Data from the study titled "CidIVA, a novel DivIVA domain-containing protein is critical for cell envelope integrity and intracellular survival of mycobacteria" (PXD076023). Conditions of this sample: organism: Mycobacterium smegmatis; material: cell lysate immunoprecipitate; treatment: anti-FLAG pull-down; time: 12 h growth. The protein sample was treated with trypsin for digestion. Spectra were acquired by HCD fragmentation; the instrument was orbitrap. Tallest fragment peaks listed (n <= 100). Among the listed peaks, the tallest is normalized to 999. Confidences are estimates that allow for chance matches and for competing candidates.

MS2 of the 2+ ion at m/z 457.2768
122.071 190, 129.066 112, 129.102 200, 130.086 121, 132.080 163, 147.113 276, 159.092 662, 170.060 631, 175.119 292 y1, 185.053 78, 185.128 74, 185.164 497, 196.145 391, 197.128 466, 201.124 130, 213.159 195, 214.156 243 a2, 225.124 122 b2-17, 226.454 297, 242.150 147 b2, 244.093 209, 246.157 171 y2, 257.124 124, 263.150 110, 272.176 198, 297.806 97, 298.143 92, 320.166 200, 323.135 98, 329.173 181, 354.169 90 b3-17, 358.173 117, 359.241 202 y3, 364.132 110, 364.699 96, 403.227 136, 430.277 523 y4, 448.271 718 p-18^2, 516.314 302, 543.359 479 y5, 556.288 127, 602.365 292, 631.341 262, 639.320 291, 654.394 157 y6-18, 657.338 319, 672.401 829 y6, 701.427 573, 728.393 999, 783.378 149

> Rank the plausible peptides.
QLELALAR - 99%

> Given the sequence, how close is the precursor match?
The theoretical m/z is 457.2769, which gives an error of -0.2 ppm.

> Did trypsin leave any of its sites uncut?
It has none.

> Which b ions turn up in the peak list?
b2.

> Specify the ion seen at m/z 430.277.
m/z 430.277, ion y4, the last 4 residues (ALAR), charge 1+.